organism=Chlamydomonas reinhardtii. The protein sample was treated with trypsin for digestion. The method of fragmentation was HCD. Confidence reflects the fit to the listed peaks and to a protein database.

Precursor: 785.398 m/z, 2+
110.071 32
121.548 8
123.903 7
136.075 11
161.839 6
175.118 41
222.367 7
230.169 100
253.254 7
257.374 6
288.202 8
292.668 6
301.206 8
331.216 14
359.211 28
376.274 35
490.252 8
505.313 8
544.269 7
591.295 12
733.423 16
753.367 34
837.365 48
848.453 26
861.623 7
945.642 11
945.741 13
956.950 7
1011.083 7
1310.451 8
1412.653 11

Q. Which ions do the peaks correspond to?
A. cleaved tag = 230.169; a1 = 331.216; b1 = 359.211; y1 = 376.274; b2 = 490.252; y2 = 505.313; b3 = 591.295; y4 = 733.423; b5 = 837.365; y5 = 848.453

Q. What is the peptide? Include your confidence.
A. (tmt)-EMTMDEVEK(tmt) 99%